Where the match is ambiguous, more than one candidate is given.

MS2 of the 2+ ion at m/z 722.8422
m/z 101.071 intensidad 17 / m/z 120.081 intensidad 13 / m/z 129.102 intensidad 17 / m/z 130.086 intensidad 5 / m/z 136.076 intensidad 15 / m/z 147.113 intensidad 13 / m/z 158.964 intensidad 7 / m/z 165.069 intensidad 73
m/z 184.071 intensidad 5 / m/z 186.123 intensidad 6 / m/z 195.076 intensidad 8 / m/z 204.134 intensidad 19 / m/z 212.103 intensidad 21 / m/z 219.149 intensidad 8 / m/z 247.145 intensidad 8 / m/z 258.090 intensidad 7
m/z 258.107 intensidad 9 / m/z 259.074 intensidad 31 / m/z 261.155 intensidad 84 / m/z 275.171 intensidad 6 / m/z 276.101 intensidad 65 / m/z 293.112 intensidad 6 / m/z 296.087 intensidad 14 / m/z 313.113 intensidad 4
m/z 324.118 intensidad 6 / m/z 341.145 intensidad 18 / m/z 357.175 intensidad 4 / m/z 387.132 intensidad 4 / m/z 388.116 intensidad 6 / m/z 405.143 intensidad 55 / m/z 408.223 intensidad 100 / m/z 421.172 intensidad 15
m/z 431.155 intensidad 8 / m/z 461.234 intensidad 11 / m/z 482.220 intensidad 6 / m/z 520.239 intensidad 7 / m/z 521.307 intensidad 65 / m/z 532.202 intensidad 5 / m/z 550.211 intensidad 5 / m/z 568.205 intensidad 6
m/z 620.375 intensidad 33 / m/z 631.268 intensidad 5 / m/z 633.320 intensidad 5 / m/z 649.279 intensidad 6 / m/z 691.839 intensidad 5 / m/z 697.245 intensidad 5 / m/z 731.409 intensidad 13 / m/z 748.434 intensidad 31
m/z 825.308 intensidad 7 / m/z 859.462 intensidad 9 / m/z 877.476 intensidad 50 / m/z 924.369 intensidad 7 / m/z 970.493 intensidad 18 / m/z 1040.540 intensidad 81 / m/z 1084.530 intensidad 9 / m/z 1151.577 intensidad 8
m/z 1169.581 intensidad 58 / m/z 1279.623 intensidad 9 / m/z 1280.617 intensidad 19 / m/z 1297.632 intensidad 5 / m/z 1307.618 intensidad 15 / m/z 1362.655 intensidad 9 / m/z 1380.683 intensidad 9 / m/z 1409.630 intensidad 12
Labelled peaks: y1 at 147.113 | y2 at 204.134 | y3 at 261.155 | y4 at 408.223 | y5 at 521.307 | y6 at 620.375 | y7 at 748.434 | y8 at 877.476 | y9 at 1040.540 | y10 at 1169.581 | y11 at 1297.632 | b2 at 276.101 | b3 at 405.143 | b4 at 568.205 | b5 at 697.245 | b6 at 825.308 | b7 at 924.369 | y1-H2O at 129.102 | y1-NH3 at 130.086 | y2-H2O at 186.123 | y7-NH3 at 731.409 | y8-H2O at 859.462 | y10-H2O at 1151.577 | y11-H2O at 1279.623 | y11-NH3 at 1280.617 | b2-CH4SO at 212.103 | b2-H2O at 258.090 | b2-NH3 at 259.074 | b3-CH4SO at 341.145 | b3-H2O at 387.132 | b3-NH3 at 388.116 | internal QE at 258.107 | internal EY at 293.112 | internal EQV at 357.175 | internal QEY at 421.172 | internal YEQV at 520.239 | internal QEYE at 550.211 | Imm-Q at 101.071 | Imm-F at 120.081 | Imm-Y at 136.076
Top candidate: M[Oxidation]QEYEQVLFGGK
Confidence: very high, 99%
PTMs: oxidation on M1 | Monoisotopic mass: 1443.6704 Da | Precursor mass error: -0.4 ppm | Intensity explained: 78% | Backbone bonds with an ion: 11 of 11 | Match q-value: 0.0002 | Protein match: histidine kinase (NVIE_001570, A0A060HME2) | Species: Nitrososphaera viennensis | Precursor neutral mass: 1443.670 Da | Residues whose order the peaks leave open: none

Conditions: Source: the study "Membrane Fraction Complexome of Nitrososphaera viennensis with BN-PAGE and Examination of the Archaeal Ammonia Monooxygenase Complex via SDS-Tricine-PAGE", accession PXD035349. The sample is from Nitrososphaera viennensis EN76. Membrane fractions were isolated by ultracentrifugation, solubilised with DDM and separated by 3-12% BN-PAGE or 15% SDS-Tricine-PAGE. Gel bands were reduced, alkylated and digested with trypsin, chymotrypsin or GluC, then desalted on C18 StageTips. Analysis by nanoLC-MS/MS on a Q Exactive HF-X with HCD. Conditions of this sample: strain: EN76; material: membrane fraction; medium: freshwater medium with ammonium chloride and pyruvate; setting: continuous bioreactor culture; extract: n-dodecyl-beta-D-maltoside solubilised membrane proteins, gel bands. Digestion of the proteins employed trypsin. Where isotope peaks gave a fragment's charge, it was converted to its singly charged m/z.